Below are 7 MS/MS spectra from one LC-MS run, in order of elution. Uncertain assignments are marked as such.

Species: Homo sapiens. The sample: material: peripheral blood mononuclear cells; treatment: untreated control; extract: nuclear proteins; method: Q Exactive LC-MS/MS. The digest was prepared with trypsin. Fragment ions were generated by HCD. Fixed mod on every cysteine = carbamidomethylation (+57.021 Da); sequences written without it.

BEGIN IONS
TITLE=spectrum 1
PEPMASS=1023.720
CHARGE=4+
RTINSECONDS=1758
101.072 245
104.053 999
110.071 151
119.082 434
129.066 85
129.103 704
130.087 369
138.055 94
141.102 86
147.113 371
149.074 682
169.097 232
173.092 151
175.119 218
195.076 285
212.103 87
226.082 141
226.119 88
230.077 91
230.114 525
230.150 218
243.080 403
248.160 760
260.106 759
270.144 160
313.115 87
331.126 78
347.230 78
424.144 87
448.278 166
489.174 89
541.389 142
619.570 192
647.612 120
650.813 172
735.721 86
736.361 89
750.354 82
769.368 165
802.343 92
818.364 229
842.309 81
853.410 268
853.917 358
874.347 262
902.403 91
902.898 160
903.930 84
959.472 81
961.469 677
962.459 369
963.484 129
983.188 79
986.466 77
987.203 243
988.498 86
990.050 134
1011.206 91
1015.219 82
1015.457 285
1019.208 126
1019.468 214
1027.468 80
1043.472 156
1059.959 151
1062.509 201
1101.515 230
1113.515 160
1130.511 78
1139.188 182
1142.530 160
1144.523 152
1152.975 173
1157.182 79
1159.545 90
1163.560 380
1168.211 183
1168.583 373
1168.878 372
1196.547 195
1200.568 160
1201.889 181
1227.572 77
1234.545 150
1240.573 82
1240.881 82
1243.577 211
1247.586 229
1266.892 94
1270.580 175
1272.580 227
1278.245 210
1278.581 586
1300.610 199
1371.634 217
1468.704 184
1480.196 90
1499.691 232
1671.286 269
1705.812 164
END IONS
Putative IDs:
  MQNDTAENETTEKEEKSESRQERYEIEETETVTK: 0.90
Modifications: none
Taxon: Homo sapiens
Annotation: Imm-M (104.053), y2 (248.160), b2 (260.106), y1-H2O (129.103), y32 3+ isotope (1278.581), b2-NH3 (243.080), y1 (147.113), y1-NH3 (130.087), Imm-Q (101.072), y27 3+ (1101.515), y2-H2O (230.150), p-NH3 4+ (1019.468), y32 3+ (1278.245), y21 2+ (1300.610), y29 3+ (1168.211), y30 3+ (1201.889), y4 (448.278), y28 3+ (1144.523), p-H2O 4+ (1019.208), b14-H2O 2+ (802.343), b4 (489.174), int. NDT-H2O (313.115), int. NDT (331.126), y3 (347.230), y20-NH3 2+ (1227.572)

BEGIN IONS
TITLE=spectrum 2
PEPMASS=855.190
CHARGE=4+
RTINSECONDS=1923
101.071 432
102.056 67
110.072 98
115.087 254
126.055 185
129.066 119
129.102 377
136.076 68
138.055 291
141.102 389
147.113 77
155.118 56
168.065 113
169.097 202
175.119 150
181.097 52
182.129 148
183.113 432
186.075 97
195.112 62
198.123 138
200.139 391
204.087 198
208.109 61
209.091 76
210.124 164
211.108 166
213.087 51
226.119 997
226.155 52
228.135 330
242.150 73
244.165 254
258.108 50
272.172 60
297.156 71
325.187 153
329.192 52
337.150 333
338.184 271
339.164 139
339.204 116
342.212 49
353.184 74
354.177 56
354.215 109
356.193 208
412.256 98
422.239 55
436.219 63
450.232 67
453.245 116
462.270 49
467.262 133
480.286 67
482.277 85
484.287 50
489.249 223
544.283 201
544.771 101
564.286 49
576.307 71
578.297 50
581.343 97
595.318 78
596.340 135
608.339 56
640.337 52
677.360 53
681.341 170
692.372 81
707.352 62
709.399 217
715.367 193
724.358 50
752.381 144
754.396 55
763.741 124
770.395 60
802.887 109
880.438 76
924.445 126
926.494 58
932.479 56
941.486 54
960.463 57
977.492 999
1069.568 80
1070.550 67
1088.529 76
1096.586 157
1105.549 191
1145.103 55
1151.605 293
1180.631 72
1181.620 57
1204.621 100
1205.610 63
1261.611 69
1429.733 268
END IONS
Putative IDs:
  QVQPQLQQEAEPQKQVQPQVQPQAHSQGPR selected as M+1: 0.85
  anything else: 0.15
Modifications: none
Taxon: Homo sapiens
Annotation: y9 (977.492), a1 (101.071), a2 (200.139), b2 (228.135), b3-H2O (338.184), y13 (1429.733), y9 2+ (489.249), int. PQKQVQ (709.399), b3 (356.193), y5 (544.283), y13 2+ (715.367), y10 (1105.549), y6 (681.341), b2-NH3 (211.108), b2-H2O (210.124), int. VQP (325.187), y1 (175.119), y7 (752.381), b3-NH3 (339.164), int. QPQL (467.262), int. PQL (339.204), b4 (453.245), int. PQK (354.215), y11 (1204.621), Imm-H (110.072), int. PQKQV (581.343), y19 2+ (1069.568), int. PQLQQ (595.318), y8 (880.438), y10-NH3 (1088.529), int. PQA (297.156), b11-H2O (1261.611), Imm-E (102.056), b4-NH3 (436.219), y2 (272.172), y14-H2O 2+ (770.395), y9-NH3 (960.463), int. QPQ (354.177), b6-NH3 (677.360), y3 (329.192), int. QKQV (484.287), int. PQLQQE (724.358)

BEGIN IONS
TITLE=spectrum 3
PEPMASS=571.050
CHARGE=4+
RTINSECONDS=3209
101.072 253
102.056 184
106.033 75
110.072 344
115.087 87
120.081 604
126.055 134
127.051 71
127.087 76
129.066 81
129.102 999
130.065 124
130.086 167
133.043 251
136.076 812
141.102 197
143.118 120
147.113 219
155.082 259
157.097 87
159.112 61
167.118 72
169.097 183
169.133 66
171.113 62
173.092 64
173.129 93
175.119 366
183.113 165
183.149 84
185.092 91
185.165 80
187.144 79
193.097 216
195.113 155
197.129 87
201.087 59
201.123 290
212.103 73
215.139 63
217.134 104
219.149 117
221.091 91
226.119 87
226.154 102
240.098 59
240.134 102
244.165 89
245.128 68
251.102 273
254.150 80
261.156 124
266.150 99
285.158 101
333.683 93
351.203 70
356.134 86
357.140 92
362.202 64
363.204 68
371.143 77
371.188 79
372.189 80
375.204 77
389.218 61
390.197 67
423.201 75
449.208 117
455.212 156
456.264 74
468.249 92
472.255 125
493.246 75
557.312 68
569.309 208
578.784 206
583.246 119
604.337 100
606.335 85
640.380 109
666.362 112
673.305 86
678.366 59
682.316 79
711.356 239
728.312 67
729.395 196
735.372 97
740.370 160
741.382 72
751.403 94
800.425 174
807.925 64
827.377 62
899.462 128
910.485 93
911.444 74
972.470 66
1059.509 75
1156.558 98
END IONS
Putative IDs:
  VFQPPPPPPPAPSGDAPAEKER: 0.90
Modifications: none
Taxon: Homo sapiens
Annotation: Imm-F (120.081), y1 (175.119), Imm-Q (101.072), y14 2+ (711.356), b5 (569.309), y11 2+ (578.784), y6 (729.395), Imm-E (102.056), y7 (800.425), b4 (472.255), a2 (219.149), b6 (666.362), y11 (1156.558), b3 (375.204), y10 (1059.509), y9 (972.470)

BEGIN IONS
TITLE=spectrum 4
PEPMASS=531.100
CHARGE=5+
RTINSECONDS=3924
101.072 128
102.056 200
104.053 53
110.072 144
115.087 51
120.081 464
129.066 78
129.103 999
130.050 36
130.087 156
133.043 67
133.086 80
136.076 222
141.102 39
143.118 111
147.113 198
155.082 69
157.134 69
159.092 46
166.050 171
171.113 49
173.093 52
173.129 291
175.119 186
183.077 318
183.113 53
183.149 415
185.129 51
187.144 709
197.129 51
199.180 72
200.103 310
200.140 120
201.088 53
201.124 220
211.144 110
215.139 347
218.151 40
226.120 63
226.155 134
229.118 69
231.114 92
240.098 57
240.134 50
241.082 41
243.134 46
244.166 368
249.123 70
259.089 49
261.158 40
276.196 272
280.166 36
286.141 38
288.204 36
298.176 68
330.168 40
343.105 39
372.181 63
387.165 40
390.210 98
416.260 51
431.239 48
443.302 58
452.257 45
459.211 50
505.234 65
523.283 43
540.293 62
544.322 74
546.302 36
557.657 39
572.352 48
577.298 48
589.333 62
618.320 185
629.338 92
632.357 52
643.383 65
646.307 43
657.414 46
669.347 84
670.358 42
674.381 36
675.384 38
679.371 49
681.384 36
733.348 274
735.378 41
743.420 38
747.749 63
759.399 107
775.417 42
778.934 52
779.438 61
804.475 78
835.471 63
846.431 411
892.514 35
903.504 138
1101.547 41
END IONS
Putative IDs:
  AQPLSLEELLAKKKAEEEAEAKPK selected as M+1: 0.90
Modifications: none
Taxon: Homo sapiens
Annotation: y1-H2O (129.103), y2 (244.166), b2-NH3 (183.077), b2 (200.103), Imm-E (102.056), y1 (147.113), y1-NH3 (130.087), y2-H2O (226.155), Imm-Q (101.072), y6 (643.383), y15 2+ (835.471), y20 3+ (747.749), y14 2+ isotope (779.438), y4 (443.302), y14 2+ (778.934), y12 2+ (679.371), y12-H2O 2+ (670.358), y10 (1101.547), y13 2+ (743.420)

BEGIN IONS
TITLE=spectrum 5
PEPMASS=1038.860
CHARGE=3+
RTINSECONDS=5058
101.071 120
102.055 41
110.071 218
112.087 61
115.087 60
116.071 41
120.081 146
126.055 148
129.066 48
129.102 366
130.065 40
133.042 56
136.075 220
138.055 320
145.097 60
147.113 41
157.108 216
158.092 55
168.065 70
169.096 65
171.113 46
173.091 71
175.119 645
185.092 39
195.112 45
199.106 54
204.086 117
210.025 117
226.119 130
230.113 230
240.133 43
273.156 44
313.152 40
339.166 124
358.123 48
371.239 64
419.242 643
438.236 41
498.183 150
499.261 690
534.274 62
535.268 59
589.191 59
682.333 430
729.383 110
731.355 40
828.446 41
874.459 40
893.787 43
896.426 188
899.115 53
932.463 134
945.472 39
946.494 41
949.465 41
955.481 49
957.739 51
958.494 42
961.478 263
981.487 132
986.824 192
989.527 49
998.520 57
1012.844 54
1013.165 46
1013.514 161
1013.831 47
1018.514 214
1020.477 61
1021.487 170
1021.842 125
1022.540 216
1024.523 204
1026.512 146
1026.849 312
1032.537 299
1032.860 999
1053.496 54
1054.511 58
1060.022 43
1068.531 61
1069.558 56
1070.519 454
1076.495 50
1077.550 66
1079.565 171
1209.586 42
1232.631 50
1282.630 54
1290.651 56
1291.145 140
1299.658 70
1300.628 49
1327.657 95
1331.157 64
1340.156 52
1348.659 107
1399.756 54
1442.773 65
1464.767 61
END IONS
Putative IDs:
  RQVDQLTNDKARVEVERDNLAEDIMR selected as M+1: 0.60
  RQVDQLTN[Deamidated]DKARVEVERDNLAEDIMR: 0.15
  RQVDQ[Deamidated]LTNDKARVEVERDNLAEDIMR: 0.10
Taxon: Homo sapiens
Annotation (first sequence): p-NH3 3+ (1032.860), b4 (499.261), y1 (175.119), y3 (419.242), b9 (1070.519), p-H2O 3+ (1032.537), y8 (961.478), y1-H2O (157.108), y17 2+ (1022.540), y17-H2O 2+ (1013.514), b22 2+ isotope (1291.145), Imm-Q (101.071), y22-NH3 2+ (1299.658), y4 (534.274), b18-NH3 2+ (1068.531), Imm-R-NH3 (112.087), b22 2+ (1290.651), y1-NH3 (158.092), b9-NH3 (1053.496), y9 (1076.495), b8 (955.481), y16 2+ (958.494), Imm-E (102.055), y16-H2O 2+ (949.465)

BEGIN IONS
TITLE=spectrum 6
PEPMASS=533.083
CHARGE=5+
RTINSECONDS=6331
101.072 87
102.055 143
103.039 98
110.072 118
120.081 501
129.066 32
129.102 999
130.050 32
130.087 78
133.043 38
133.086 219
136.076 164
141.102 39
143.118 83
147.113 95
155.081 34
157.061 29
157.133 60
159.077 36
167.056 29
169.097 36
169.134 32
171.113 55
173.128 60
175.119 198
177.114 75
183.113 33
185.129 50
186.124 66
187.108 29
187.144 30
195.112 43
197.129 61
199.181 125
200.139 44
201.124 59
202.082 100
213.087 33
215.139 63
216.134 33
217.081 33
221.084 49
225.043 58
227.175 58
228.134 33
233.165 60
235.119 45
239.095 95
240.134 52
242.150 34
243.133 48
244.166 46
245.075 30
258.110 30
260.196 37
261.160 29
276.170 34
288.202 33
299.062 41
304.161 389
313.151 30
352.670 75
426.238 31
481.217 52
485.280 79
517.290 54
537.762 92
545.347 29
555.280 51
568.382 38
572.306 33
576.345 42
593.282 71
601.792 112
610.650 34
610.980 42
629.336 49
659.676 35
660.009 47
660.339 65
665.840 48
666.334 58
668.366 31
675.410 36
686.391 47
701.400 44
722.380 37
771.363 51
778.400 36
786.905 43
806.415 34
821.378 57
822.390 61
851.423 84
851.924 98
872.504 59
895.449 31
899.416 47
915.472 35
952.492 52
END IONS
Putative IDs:
  KSNLELFKEELKQIQEERDER: 0.99
Modifications: none
Taxon: Homo sapiens
Annotation: Imm-F (120.081), y2 (304.161), y1 (175.119), Imm-E (102.055), y9 2+ (601.792), y13 2+ isotope (851.924), y8 2+ (537.762), Imm-Q (101.072), y13 2+ (851.423), y5 2+ (352.670), y9-NH3 2+ (593.282), y15 3+ 2nd isotope (660.339), y7 2+ (481.217), b5-NH3 (555.280), y10 2+ (665.840), y15 3+ isotope (660.009), y12 2+ (786.905), y14 3+ isotope (610.980), y11 2+ (722.380), y15 3+ (659.676), y14 2+ (915.472), y14 3+ (610.650), b2 (216.134), b5 (572.306), b4-NH3 (426.238), b6-NH3 (668.366), b3-NH3 (313.151)

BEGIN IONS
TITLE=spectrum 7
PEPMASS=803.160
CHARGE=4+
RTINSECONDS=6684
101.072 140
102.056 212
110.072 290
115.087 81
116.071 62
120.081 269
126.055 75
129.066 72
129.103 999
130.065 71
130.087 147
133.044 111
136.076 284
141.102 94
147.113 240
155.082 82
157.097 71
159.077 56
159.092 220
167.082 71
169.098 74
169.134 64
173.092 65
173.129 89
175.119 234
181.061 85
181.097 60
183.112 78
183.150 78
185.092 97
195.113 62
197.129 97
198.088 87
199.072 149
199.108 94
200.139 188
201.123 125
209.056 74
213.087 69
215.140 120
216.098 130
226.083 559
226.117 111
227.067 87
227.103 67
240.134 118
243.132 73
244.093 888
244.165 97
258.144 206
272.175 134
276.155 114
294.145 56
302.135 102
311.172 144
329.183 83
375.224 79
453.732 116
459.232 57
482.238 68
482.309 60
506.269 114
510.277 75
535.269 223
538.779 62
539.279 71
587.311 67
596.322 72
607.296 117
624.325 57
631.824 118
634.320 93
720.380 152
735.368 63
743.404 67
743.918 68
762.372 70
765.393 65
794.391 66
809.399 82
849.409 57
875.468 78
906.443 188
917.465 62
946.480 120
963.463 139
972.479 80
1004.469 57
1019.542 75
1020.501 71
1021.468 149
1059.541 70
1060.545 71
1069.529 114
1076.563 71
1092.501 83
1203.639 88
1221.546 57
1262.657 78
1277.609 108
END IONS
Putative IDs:
  ENIPTDRHIWITAAKLEEAN[Deamidated]GNTQMVEK: 0.65
  ENIPTDRHIWITAAKLEEANGNTQMVEK selected as M+1: 0.25
A deamidated peptide is hard to tell from a heavier isotope of the unmodified one.
Taxon: Homo sapiens
Annotation (first sequence): y1-H2O (129.103), b2 (244.093), b2-H2O (226.083), Imm-H (110.072), y1 (147.113), Imm-W (159.092), a1 (102.056), y2-H2O (258.144), y8 (906.443), int. PTDRHI (720.380), y9 (1021.468), y1-NH3 (130.087), Imm-Q (101.072), b8 (963.463), a2 (216.098), b10 2+ (631.824), int. PTDRH (607.296), y4 (506.269), y2 (276.155), y5 (634.320), b2-NH3 (227.067), a3 (329.183), y10 (1092.501), y3 (375.224), b9 2+ isotope (539.279), b9 (1076.563), b18 2+ (1059.541), b8 2+ (482.238), b13-H2O 2+ (765.393), y6 (735.368), b9 2+ (538.779), y7 (849.409), y11 (1221.546)